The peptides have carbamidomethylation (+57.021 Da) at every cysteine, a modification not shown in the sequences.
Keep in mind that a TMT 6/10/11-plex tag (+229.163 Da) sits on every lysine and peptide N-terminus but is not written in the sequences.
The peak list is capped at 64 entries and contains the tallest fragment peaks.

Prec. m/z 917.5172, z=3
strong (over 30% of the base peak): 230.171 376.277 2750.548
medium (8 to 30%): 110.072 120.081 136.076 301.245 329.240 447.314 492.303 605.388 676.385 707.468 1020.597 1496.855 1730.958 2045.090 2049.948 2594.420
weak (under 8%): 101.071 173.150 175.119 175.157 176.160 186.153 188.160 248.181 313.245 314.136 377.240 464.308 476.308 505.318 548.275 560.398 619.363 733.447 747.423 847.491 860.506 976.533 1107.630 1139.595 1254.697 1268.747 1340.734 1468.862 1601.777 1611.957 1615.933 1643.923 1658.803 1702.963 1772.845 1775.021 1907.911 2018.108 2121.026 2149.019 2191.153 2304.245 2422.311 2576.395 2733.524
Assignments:
| m/z | ion |
|---|---|
| 376.277 | y1 +K |
| 447.314 | y2 +A |
| 560.398 | y3 +L |
| 707.468 | y4 +F |
| 1020.597 | y7 +PTD |
| 1107.630 | y8 +S |
| 1254.697 | y9 +F |
| 1611.957 | y10 +K |
| 1775.021 | y11 +Y |
| 2018.108 | y13 +NE |
| 2422.311 | y16 +YLQ |
| 329.240 | b1 +V |
| 492.303 | b2 +Y |
| 605.388 | b3 +L |
| 733.447 | b4 +Q |
| 847.491 | b5 +N |
| 976.533 | b6 +E |
| 1139.595 | b7 +Y |
| 1496.855 | b8 +K |
| 1643.923 | b9 +F |
| 1730.958 | b10 +S |
| 2191.153 | b14 |
| 2304.245 | b15 +L |
| 301.245 | a1 |
| 464.308 | a2 |
| 1468.862 | a8 |
| 1615.933 | a9 |
| 1702.963 | a10 |
| 2750.548 | prec |
| 314.136 | internal PTD |
| 101.071 | immonium Q |
| 120.081 | immonium F |
| 136.076 | immonium Y |
| 230.171 | whole tag |
Best candidate: VYLQNEYKFSPTDFLAK (firm)
Theoretical neutral mass: 2749.5299 Da; Precursor error: -0.1 ppm; Source protein: Leucine-rich PPR motif-containing protein, mitochondrial (LRPPRC, P42704); Measured neutral mass: 2749.530 Da; Stretches of unproven order: P11-D13

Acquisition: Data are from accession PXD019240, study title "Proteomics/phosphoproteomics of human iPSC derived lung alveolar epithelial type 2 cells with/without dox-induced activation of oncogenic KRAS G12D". Species: Homo sapiens. Experimental condition: strain: iPSC line with NKX2-1 GFP and SFTPC tdTomato reporters; material: iPSC-derived alveolar epithelial type 2 cells; genotype: doxycycline-inducible KRAS G12D in AAVS1; extract: whole proteome; tmt mix: doxycycline vs vehicle. The digesting enzyme was trypsin. MS instrument: Q Exactive HF-X. Charge deconvolution was applied to those fragments whose charge was readable.